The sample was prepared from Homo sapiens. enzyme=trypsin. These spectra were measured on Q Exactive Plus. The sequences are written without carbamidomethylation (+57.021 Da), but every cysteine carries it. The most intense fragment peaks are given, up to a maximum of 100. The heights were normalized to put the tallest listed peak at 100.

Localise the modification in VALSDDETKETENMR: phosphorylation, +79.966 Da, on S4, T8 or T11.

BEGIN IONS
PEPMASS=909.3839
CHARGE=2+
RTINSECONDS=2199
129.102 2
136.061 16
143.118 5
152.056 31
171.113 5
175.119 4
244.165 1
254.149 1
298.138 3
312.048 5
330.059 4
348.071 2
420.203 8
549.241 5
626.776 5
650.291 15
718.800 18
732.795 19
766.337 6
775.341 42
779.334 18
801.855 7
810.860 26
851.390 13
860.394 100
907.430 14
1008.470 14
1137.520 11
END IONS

The fragment evidence, y10^2+ at 626.776, y8 at 1008.470 and y9 at 1137.520, agrees with S4 but not with T8. The modification must be on S4, not on T11, to fit y5 at 650.291, y6 at 779.334 and y7 at 907.430. The modification lies on S4, hence VALS[Phospho]DDETKETENMR.

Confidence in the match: 99%
Annotation:
mz,ion
860.394,p-98^2+
775.341,y13-98^2+
810.860,y14-98^2+
779.334,y6
718.800,y12-98^2+
650.291,y5
907.430,y7
1008.470,y8
1137.520,y9
420.203,y3
143.118,a2
626.776,y10^2+
549.241,y4
171.113,b2
175.119,y1